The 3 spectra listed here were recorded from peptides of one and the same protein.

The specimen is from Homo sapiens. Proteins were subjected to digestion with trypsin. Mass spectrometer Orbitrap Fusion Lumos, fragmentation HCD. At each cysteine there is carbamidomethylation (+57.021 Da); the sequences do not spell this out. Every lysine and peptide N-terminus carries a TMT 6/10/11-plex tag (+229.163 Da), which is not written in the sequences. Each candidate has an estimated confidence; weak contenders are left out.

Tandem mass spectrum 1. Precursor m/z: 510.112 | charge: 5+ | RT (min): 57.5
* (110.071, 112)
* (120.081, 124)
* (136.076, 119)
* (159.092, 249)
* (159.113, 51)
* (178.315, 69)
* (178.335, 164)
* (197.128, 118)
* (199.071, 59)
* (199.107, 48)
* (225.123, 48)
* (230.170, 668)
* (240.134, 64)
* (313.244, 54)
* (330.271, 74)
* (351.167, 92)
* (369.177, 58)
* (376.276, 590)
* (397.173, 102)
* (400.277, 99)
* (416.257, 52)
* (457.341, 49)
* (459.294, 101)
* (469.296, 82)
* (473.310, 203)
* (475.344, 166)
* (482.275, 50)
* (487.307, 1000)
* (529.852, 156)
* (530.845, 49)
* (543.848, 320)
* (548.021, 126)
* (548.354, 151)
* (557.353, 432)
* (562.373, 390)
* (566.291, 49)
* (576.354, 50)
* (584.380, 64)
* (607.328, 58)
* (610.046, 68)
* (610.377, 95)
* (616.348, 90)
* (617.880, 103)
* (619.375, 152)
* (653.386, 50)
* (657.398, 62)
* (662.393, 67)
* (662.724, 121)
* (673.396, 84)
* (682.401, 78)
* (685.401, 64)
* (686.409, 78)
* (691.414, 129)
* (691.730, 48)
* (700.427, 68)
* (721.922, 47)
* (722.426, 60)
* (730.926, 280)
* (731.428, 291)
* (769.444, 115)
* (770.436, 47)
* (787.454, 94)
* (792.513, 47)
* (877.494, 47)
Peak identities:
376.276: y1 +K
475.344: y2 +V
562.373: y3 +S
691.414: y4 +E
877.494: y5 +W
617.880: y6^2 +K
682.401: y7^2 +E
730.926: y8^2 +P
400.277: b2 +GL
487.307: b3 +S
616.348: b4 +E
543.848: b6^2 +KL
557.353: b9^3 +PEK
619.375: b10^3 +W
662.393: b11^3 +E
721.922: y8-18^2
469.296: b3-18
770.436: int PEKW
159.092: immonium W
230.170: tag ion
662.724: b11^3 iso1
722.426: y8-18^2 iso1
731.428: y8^2 iso1
Match: GLSEKLPEKWESVK [almost certain]

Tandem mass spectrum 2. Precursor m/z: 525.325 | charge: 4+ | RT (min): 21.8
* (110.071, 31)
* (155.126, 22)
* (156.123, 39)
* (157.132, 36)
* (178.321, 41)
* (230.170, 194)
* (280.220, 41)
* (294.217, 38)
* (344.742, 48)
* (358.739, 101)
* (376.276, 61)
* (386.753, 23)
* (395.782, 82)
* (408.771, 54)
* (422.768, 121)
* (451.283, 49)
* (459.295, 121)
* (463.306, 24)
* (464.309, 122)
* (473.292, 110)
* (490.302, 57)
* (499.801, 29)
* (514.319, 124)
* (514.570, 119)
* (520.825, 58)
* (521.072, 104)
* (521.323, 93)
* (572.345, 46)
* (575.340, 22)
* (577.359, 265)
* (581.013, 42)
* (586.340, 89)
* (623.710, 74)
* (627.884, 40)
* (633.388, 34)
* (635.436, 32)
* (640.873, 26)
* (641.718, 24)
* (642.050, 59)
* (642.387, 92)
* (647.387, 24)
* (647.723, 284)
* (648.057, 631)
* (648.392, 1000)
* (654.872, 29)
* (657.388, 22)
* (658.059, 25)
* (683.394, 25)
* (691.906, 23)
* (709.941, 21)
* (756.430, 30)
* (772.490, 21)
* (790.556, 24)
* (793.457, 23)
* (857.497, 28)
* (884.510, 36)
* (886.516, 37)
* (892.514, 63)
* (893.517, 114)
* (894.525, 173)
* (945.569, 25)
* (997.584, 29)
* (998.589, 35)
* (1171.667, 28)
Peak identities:
376.276: y1 +K
790.556: y3 +GK
395.782: y3^2
464.309: y4^2 +H
577.359: y6^2 +PE
627.884: y7^2 +T
691.906: y8^2 +Q
756.430: y9^2 +E
294.217: b1^2 +K
358.739: b2^2 +E
422.768: b3^2 +Q
945.569: b4 +T
473.292: b4^2
1171.667: b6 +PE
586.340: b6^2
654.872: b7^2 +H
683.394: y8-17^2
520.825: precursor-18^4
521.072: precursor-17^4
110.071: immonium H
230.170: tag ion
521.323: precursor-17^4 iso1
Match: KEQTPEHGKK [almost certain]

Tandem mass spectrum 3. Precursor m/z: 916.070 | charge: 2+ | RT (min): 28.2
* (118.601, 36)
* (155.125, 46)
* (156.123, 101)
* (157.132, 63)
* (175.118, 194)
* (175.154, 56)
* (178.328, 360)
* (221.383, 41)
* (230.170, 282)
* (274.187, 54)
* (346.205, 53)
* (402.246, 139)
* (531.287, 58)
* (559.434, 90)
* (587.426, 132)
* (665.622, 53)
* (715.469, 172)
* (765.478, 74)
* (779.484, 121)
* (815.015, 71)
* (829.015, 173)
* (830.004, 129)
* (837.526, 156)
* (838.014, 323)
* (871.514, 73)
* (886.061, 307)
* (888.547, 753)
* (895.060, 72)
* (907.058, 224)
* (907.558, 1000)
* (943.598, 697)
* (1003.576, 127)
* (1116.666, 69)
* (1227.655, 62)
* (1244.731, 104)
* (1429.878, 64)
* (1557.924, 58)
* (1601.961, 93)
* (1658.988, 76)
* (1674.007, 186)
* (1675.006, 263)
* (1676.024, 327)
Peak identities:
175.118: y1 +R
274.187: y2 +V
402.246: y3 +Q
531.287: y4 +E
888.547: y5 +K
1003.576: y6 +D
1116.666: y7 +L
1244.731: y8 +Q
587.426: b1 +K
943.598: b4 +QLD
1429.878: b6 +KE
779.484: b7^2 +Q
829.015: b8^2 +V
871.514: y5-17
559.434: a1
907.058: precursor-18^2
907.558: precursor-17^2
230.170: tag ion
Match: KQLDKEQVR [almost certain]

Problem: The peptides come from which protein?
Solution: Ribosomal L1 domain-containing protein 1 (RSL1D1, O76021).

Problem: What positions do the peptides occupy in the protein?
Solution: KQLDKEQVR (29-37), GLSEKLPEKWESVK (236-249), KEQTPEHGKK (337-346).

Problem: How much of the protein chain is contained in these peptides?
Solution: They account for 33 of the protein's 490 residues (7%).